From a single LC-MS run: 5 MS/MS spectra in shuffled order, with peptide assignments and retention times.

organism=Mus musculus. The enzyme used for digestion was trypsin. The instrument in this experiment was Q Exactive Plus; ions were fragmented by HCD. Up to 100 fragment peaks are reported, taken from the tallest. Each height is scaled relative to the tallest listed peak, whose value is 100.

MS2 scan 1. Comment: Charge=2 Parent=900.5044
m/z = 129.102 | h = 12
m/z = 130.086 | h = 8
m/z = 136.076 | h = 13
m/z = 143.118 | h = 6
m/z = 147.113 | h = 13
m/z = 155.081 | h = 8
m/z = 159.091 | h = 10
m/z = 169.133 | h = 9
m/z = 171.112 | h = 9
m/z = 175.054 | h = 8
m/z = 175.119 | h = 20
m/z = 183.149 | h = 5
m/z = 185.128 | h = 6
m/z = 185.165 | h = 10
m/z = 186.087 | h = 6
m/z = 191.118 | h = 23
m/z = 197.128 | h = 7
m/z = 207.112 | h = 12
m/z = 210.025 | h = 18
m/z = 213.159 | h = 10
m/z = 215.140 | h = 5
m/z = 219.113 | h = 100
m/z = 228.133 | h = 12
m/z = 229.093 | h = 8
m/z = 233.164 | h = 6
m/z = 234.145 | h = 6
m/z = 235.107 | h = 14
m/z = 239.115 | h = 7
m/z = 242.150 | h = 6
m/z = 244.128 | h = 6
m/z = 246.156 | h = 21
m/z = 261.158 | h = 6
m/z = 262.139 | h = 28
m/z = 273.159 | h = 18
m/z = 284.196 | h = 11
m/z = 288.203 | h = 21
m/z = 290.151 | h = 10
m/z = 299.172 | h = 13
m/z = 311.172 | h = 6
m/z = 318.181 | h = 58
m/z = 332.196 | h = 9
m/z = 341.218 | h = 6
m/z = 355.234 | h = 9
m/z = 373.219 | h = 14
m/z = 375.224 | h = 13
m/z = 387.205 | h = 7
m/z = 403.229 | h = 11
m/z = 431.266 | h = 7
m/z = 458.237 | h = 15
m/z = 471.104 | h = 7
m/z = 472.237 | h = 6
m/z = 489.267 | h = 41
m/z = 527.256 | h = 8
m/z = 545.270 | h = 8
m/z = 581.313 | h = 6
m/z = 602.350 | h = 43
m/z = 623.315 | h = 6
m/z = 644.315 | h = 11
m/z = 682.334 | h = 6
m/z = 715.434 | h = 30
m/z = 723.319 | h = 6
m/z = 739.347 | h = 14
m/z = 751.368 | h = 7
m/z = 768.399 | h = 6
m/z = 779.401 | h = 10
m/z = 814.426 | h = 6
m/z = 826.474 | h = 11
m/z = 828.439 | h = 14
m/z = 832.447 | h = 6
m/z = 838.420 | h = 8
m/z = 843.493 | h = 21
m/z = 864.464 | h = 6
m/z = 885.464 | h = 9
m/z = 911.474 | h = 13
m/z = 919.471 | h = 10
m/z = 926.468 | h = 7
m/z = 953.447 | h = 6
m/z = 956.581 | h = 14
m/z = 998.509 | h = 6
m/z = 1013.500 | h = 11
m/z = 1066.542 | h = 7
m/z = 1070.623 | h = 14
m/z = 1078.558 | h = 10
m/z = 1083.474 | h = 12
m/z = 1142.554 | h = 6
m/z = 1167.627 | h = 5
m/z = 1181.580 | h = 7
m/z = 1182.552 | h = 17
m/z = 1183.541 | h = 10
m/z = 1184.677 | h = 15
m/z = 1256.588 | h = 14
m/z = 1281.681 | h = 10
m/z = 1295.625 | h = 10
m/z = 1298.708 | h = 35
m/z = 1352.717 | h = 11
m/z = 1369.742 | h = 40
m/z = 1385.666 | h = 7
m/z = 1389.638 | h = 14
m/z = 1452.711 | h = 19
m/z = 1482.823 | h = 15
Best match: FAVLANNNLQILNIN(+0.98)K
How sure: firm
Annotation: y(1) = 147.113 | y(2) = 262.139 | y(3) = 375.224 | y(4) = 489.267 | y(5) = 602.350 | y(6) = 715.434 | y(7) = 843.493 | y(8) = 956.581 | y(9) = 1070.623 | y(11) = 1298.708 | y(12) = 1369.742 | y(13) = 1482.823 | b(2) = 219.113 | b(3) = 318.181 | b(4) = 431.266 | y(1)-H2O = 129.102 | y(1)-NH3 = 130.086 | y(2)-H2O = 244.128 | y(4)-NH3 = 472.237 | y(7)-NH3 = 826.474 | y(10)-NH3 = 1167.627 | y(11)-NH3 = 1281.681 | y(12)-NH3 = 1352.717 | a(2) = 191.118 | internal AV-CO = 143.118 | internal AV = 171.112 | internal LA = 185.128 | internal VL-CO = 185.165 | internal AN = 186.087 | internal VL = 213.159 | internal NL = 228.133 | internal NN = 229.093 | internal LQ = 242.150 | internal AVL = 284.196 | internal LAN = 299.172 | internal ILN = 341.218 | internal LQI = 355.234
Elution time: 140.3 minutes

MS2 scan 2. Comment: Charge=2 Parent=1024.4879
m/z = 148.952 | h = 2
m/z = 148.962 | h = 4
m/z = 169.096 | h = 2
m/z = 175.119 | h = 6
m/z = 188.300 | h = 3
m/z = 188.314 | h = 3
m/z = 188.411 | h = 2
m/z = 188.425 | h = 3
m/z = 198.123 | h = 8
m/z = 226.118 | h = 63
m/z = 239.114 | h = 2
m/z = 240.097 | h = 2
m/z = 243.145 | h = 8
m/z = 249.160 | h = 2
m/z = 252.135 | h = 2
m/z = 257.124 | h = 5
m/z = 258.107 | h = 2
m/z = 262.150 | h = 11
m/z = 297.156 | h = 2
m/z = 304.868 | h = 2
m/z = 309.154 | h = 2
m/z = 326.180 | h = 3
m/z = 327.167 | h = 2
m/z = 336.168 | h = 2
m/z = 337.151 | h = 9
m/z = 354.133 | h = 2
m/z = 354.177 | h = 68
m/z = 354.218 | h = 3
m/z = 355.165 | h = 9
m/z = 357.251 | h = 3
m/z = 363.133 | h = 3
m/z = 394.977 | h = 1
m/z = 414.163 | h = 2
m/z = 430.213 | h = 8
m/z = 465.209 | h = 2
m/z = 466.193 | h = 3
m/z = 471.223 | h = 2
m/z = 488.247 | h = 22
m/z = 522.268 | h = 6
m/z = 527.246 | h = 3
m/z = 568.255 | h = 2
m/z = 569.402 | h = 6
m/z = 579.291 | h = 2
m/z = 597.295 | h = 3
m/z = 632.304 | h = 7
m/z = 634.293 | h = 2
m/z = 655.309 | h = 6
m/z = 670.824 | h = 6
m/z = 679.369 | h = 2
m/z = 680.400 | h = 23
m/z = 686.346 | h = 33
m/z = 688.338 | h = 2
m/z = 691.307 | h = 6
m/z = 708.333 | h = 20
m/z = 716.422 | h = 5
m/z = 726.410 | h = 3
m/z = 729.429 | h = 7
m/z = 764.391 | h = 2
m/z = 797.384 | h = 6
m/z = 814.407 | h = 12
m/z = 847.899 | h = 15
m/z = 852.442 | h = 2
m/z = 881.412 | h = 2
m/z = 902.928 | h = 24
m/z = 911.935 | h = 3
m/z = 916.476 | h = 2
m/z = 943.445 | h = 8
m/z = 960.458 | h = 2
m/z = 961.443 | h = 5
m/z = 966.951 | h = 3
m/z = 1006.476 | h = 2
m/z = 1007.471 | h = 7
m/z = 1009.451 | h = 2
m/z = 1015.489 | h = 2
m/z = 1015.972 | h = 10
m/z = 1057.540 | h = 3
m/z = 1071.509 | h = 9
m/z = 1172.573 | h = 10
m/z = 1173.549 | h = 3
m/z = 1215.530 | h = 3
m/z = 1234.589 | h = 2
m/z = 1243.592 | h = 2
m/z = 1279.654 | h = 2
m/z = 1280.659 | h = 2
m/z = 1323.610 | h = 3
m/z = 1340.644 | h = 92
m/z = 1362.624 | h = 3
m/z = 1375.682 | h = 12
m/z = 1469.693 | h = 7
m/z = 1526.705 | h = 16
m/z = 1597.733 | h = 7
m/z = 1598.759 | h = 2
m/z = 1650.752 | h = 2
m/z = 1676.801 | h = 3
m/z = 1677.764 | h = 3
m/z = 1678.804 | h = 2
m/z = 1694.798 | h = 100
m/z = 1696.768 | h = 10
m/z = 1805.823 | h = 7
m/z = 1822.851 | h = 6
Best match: PQQPAGEPATQEQPTPESR
How sure: firm
Annotation: y(1) = 175.119 | y(2) = 262.150 | y(4) = 488.247 | y(6) = 686.346 | y(7) = 814.407 | y(8) = 943.445 | y(9) = 1071.509 | y(11) = 1243.592 | y(12) = 1340.644 | y(12)^2 = 670.824 | y(13) = 1469.693 | y(14) = 1526.705 | y(15) = 1597.733 | y(16) = 1694.798 | y(16)^2 = 847.899 | y(17) = 1822.851 | y(17)^2 = 911.935 | b(2) = 226.118 | b(3) = 354.177 | b(5) = 522.268 | b(6) = 579.291 | b(7) = 708.333 | b(12) = 1234.589 | b(13) = 1362.624 | y(4)-NH3 = 471.223 | y(7)-NH3 = 797.384 | y(9)-H2O^2 = 527.246 | y(12)-NH3 = 1323.610 | y(16)-H2O = 1676.801 | y(16)-NH3 = 1677.764 | y(17)-NH3 = 1805.823 | y(17)-H2O^2 = 902.928 | y(18)-H2O^2 = 966.951 | b(3)-H2O = 336.168 | b(3)-NH3 = 337.151 | b(7)-NH3 = 691.307 | b(10)-NH3 = 960.458 | a(2) = 198.123 | a(3) = 326.180 | parent-H2O^2 = 1015.489 | parent-NH3^2 = 1015.972 | internal PA = 169.096 | internal QE-H2O = 240.097 | internal QQ = 257.124 | internal QE = 258.107 | internal QPA = 297.156 | internal QPT-H2O = 309.154 | internal QPT = 327.167 | internal PATQEQ = 655.309
Elution time: 42.0 minutes

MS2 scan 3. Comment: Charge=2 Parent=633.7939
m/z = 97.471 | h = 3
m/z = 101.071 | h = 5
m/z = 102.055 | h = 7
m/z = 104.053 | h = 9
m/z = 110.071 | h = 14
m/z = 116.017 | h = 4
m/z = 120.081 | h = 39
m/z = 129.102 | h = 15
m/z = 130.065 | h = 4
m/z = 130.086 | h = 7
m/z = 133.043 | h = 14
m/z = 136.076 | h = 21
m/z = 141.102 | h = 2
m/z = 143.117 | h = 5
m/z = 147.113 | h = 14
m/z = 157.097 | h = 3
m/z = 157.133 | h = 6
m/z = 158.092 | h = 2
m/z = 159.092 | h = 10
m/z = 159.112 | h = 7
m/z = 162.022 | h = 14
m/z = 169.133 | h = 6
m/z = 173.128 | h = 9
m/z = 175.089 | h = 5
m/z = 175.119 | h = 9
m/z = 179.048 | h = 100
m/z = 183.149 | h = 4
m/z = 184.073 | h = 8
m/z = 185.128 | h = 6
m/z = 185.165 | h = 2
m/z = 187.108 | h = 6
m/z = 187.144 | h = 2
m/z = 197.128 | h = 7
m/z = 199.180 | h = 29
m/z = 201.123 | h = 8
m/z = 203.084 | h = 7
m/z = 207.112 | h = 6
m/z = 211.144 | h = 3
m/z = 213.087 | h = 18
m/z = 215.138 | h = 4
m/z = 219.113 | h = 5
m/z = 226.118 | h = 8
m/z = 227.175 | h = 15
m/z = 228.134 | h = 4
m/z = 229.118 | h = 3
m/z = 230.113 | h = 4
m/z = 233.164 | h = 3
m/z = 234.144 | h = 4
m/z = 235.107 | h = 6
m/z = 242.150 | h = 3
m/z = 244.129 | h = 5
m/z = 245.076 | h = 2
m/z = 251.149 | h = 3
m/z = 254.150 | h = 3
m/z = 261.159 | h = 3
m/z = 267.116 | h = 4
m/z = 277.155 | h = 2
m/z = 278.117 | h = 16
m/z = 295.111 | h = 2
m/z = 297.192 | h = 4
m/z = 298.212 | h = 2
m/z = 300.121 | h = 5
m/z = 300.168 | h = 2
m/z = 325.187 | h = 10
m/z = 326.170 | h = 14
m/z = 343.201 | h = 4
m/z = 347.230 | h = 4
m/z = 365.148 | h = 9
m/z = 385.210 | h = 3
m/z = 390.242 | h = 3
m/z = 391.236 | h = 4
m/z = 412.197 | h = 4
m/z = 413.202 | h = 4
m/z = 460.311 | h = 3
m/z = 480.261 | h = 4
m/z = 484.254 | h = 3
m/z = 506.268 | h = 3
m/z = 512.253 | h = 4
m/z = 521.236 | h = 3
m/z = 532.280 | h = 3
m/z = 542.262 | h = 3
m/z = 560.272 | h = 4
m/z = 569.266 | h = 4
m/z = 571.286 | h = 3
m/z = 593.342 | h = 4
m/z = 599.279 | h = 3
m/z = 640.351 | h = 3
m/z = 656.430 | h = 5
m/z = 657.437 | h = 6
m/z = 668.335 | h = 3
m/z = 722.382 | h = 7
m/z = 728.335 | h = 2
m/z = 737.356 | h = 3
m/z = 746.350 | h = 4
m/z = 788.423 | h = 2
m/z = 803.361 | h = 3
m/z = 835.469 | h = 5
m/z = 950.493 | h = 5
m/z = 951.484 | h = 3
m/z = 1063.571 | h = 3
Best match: FSPDLWGVSVC(+57.02)
How sure: firm
Annotation: y(1) = 179.048 | y(2) = 278.117 | y(3) = 365.148 | y(5) = 521.236 | b(2) = 235.107 | b(5) = 560.272 | b(6) = 746.350 | b(5)-H2O = 542.262 | b(6)-H2O = 728.335 | a(2) = 207.112 | internal GVS-H2O = 226.118 | internal GVS = 244.129 | internal SPD = 300.121 | internal PDL = 326.170 | internal SPDL = 413.202 | internal PDLW = 512.253 | internal PDLWGV = 668.335 | imm. F = 120.081 | imm. C(cam) = 133.043 | imm. W = 159.092
Elution time: 145.0 minutes

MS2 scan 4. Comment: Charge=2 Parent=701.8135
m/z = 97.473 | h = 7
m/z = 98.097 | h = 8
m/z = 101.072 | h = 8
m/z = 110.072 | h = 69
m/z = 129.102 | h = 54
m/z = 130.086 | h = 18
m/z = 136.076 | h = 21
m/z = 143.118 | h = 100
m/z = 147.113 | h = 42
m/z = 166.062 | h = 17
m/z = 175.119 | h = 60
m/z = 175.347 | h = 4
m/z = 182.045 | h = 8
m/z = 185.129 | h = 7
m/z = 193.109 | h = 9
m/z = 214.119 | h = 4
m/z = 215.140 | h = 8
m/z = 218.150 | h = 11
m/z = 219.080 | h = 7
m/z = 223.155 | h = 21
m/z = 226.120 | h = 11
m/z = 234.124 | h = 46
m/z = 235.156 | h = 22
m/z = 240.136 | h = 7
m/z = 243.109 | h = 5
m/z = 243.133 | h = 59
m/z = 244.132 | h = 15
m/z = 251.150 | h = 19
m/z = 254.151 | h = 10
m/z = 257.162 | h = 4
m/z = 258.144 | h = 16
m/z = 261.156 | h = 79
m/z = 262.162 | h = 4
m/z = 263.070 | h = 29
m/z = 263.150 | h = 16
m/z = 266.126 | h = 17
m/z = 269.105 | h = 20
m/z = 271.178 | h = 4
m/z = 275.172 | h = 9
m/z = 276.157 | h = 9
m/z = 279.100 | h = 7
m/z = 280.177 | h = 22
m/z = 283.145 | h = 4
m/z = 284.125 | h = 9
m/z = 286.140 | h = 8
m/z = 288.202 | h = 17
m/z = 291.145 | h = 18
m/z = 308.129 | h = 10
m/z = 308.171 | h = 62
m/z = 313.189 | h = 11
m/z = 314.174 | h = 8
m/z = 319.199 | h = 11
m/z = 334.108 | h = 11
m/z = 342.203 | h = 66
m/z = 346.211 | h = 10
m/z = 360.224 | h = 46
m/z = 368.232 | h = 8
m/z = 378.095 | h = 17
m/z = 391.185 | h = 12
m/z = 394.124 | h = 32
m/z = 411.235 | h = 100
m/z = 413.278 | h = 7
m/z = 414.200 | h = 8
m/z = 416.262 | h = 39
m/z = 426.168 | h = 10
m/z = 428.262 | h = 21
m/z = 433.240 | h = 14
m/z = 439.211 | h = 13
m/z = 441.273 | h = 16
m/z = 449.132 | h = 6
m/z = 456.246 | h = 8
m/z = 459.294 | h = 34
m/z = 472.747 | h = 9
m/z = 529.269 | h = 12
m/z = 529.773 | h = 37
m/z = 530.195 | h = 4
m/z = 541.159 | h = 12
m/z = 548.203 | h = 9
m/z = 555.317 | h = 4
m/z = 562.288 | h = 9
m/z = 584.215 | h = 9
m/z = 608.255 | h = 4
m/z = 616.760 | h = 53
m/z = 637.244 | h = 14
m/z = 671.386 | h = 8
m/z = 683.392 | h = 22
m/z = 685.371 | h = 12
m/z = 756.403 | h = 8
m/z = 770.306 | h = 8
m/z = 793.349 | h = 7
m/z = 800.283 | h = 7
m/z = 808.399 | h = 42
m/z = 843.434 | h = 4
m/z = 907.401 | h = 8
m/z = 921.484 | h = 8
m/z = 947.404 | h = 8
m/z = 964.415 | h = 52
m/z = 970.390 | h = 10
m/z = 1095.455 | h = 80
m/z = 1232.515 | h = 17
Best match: (+57.02)-IHMGNC(+57.02)AENTAK
How sure: good
Annotation: y(1) = 147.113 | y(2) = 218.150 | y(3) = 319.199 | y(4) = 433.240 | y(5) = 562.288 | y(7) = 793.349 | y(8) = 907.401 | y(9) = 964.415 | y(10) = 1095.455 | y(11) = 1232.515 | y(11)^2 = 616.760 | b(2) = 308.171 | b(3) = 439.211 | b(6) = 770.306 | b(8) = 970.390 | y(1)-H2O = 129.102 | y(1)-NH3 = 130.086 | y(11)-NH3^2 = 608.255 | a(1) = 143.118 | a(2) = 280.177 | imm. H = 110.072
Elution time: 32.9 minutes

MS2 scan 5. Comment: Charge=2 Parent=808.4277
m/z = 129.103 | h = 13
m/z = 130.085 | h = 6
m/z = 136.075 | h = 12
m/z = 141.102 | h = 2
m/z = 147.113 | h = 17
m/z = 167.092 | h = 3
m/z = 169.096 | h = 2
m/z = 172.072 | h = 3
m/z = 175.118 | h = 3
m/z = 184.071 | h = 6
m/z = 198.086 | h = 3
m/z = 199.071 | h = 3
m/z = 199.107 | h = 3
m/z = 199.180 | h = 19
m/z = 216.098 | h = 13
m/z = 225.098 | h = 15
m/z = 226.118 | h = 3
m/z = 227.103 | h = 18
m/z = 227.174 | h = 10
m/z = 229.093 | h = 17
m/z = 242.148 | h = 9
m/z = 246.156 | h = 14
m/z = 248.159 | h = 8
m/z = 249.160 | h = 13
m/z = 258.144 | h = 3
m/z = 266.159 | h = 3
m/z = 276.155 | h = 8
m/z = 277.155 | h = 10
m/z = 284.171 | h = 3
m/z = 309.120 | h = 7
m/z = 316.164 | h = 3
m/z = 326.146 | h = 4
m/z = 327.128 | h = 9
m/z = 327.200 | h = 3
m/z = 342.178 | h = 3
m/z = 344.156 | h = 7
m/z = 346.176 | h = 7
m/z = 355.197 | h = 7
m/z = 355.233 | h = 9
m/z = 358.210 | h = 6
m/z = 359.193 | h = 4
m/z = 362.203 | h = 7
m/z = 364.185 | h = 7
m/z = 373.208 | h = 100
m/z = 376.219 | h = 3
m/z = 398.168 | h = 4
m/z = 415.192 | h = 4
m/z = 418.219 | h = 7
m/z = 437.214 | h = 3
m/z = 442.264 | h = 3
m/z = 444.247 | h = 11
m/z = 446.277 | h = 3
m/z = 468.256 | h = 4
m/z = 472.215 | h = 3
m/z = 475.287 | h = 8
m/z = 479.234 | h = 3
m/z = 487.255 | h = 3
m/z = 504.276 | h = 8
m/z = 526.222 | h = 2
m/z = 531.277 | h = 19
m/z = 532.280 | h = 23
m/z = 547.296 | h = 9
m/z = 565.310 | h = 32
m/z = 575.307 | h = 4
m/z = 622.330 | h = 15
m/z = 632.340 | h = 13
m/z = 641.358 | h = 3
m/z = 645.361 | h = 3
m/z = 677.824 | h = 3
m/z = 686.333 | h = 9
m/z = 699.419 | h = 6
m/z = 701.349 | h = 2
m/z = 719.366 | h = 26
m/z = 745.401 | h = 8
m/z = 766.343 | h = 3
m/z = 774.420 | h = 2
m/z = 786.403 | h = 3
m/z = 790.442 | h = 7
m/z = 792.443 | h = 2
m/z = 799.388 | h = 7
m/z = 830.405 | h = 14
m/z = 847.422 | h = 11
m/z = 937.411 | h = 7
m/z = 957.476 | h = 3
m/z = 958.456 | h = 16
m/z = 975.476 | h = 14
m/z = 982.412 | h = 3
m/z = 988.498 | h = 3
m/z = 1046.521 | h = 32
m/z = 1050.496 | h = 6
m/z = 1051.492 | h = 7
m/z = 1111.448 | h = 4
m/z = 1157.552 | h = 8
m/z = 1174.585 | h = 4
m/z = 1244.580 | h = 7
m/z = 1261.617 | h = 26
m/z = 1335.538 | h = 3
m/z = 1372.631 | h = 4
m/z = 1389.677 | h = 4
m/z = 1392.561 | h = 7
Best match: LLQSQAQQSGAQQTK
How sure: firm
Annotation: y(1) = 147.113 | y(2) = 248.159 | y(3) = 376.219 | y(4) = 504.276 | y(5) = 575.307 | y(6) = 632.340 | y(7) = 719.366 | y(8) = 847.422 | y(9) = 975.476 | y(10) = 1046.521 | y(11) = 1174.585 | y(12) = 1261.617 | y(13) = 1389.677 | b(2) = 227.174 | b(3) = 355.233 | b(4) = 442.264 | b(6) = 641.358 | y(1)-H2O = 129.103 | y(1)-NH3 = 130.085 | y(3)-H2O = 358.210 | y(3)-NH3 = 359.193 | y(4)-NH3 = 487.255 | y(7)-H2O = 701.349 | y(8)-NH3 = 830.405 | y(9)-H2O = 957.476 | y(9)-NH3 = 958.456 | y(9)-H2O^2 = 479.234 | y(11)-NH3 = 1157.552 | y(12)-NH3 = 1244.580 | y(13)-NH3 = 1372.631 | y(13)-H2O^2 = 686.333 | a(2) = 199.180 | internal SGA-H2O = 198.086 | internal SGA = 216.098 | internal QSQ-H2O = 326.146 | internal QSQ = 344.156 | internal QSQA = 415.192
Elution time: 33.7 minutes